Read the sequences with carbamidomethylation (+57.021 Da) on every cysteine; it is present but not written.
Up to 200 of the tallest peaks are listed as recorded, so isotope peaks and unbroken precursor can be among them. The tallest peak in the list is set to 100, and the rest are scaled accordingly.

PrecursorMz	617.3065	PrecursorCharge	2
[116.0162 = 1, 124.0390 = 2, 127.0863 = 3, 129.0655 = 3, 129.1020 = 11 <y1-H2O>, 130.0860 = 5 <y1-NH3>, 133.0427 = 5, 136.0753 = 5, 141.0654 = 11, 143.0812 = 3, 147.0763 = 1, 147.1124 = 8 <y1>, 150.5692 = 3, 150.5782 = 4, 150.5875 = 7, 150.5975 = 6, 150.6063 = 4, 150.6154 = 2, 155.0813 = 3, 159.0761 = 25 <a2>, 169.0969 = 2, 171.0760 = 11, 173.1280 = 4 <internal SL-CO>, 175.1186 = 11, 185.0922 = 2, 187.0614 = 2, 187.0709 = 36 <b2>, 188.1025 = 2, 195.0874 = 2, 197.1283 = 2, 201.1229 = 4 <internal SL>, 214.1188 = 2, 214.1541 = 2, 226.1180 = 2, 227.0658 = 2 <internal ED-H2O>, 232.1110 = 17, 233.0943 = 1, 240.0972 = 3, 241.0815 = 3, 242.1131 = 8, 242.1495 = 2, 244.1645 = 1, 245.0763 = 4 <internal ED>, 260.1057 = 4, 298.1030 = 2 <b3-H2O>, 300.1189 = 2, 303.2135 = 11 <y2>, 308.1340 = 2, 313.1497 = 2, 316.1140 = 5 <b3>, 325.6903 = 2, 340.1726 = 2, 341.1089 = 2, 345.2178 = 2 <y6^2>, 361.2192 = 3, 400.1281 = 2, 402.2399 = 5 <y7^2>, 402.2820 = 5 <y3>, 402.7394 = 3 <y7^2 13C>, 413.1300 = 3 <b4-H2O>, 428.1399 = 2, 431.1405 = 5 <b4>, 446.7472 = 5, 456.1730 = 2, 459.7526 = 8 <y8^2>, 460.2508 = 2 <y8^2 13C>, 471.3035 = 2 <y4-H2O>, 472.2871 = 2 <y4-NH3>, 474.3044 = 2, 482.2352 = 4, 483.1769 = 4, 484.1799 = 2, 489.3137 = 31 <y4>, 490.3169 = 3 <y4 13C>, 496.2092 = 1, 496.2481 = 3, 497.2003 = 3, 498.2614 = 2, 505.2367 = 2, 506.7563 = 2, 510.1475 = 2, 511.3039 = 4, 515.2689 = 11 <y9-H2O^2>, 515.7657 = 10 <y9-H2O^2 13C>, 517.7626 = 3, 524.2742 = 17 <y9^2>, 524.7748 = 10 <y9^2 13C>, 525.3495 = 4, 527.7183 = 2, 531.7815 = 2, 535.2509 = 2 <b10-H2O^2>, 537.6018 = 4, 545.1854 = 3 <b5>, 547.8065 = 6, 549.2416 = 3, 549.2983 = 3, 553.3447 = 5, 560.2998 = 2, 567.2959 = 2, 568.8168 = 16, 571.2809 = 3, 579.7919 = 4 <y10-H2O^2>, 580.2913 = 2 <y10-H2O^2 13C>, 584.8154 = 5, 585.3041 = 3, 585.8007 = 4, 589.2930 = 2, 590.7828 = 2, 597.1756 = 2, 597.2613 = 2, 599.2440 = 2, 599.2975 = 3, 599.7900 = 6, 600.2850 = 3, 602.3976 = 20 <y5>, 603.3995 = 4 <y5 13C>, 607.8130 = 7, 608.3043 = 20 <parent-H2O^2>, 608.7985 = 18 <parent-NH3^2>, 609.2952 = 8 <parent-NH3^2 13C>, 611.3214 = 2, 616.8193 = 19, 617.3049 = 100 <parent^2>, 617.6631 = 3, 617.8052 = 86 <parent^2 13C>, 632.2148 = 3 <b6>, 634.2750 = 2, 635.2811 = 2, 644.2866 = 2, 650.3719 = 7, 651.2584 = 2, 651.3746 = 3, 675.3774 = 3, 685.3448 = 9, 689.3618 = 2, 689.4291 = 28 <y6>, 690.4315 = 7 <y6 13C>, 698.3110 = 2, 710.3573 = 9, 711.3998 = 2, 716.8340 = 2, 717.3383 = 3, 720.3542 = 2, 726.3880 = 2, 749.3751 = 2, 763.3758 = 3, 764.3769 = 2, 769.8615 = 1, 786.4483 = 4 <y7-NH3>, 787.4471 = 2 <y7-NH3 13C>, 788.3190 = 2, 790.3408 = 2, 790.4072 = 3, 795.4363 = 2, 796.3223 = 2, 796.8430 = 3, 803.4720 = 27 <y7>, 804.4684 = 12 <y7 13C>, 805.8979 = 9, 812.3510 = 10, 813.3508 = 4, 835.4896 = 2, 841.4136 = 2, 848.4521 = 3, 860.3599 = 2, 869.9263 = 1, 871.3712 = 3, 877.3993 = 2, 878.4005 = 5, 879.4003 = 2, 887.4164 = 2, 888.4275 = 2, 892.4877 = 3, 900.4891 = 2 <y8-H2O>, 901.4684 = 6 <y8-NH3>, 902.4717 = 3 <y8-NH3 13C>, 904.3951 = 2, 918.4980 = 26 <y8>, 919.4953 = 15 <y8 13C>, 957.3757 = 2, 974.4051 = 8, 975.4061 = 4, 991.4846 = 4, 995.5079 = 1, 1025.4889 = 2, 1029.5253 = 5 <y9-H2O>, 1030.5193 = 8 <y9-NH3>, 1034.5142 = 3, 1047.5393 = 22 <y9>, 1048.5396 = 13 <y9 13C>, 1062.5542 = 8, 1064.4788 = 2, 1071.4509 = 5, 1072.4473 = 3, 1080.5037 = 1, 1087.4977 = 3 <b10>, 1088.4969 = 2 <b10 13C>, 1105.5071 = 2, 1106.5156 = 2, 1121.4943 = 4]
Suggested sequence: GEEDNSLSVRK 99%
Modifications: none | Molecular formula: C49H84N16O21 | Calculated mass: 1232.5997 Da | Error: -1.0 ppm | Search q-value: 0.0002 | Protein: CD82 antigen (CD82, P27701)

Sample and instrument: This one is from Homo sapiens. Peptides were generated by digestion with trypsin. Fragmentation by HCD; spectra measured on Orbitrap Fusion Lumos.